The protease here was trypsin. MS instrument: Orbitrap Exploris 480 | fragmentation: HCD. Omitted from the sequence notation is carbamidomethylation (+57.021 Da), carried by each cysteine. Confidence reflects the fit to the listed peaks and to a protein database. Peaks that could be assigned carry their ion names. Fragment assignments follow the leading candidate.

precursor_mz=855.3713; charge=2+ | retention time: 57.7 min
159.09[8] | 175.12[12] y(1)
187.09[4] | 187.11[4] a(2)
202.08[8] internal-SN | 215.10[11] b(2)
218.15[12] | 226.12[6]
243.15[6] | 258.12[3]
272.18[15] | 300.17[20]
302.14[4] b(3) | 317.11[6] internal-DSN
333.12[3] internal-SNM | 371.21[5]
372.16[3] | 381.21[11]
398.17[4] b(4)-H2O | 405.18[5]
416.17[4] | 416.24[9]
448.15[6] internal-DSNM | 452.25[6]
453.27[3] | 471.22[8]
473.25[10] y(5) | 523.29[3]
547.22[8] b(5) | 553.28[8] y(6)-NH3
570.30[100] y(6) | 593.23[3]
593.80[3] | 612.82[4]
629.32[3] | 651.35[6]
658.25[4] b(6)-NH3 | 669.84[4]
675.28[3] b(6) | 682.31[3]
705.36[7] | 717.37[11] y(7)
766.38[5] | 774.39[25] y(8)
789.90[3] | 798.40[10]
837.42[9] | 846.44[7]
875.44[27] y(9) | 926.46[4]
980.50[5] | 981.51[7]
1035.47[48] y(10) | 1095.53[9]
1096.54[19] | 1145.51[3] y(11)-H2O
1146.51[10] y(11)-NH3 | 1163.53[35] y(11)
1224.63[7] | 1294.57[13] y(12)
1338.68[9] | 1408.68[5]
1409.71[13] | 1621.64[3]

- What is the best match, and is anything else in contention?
  VDSNMQCTGFPGPGSR, 99%
Likely co-fragmented peptide: IWANKDTIDQAAYAK (2+), giving 218.15 [y(2)], 300.17 [b(2)], 371.21 [b(3)], 381.21 [y(3)], 452.25 [y(4)], 523.29 [y(5)], 651.35 [y(6)], 766.38 [y(7)], 1095.53 [y(10)]